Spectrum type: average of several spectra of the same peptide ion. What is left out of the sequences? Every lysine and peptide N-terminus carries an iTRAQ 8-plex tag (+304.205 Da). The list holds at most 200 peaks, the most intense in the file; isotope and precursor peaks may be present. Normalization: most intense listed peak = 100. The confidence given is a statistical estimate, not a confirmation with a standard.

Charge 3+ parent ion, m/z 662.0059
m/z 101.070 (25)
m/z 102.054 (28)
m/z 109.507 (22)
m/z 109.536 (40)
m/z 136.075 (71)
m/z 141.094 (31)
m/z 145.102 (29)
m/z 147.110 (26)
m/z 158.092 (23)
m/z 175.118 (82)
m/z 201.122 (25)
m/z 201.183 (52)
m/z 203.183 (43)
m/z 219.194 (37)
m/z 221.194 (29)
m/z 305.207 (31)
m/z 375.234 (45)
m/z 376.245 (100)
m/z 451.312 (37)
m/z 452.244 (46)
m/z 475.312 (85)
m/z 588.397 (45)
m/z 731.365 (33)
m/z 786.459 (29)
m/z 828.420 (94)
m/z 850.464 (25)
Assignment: AVLM(ox)DLEPGTM(ox)DSIR (confidence 45%) / AVLM(ox)DLEPGTM(ox)DSLR (confidence 45%)
Interpreted peaks (top candidate):
* 102.054 = imm(E)
* 158.092 = y_1-NH3+
* 175.118 = y_1+
* 305.207 = intact tag
* 375.234 = y_3+
* 376.245 = b_1+
* 475.312 = b_2+
* 588.397 = b_3+
* 731.365 = y_7-CH4SO+
* 786.459 = b_5-CH4SO+
* 828.420 = y_8-CH4SO+
* 850.464 = b_5+

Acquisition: The sample was prepared from Arabidopsis thaliana. Fragmentation technique: HCD.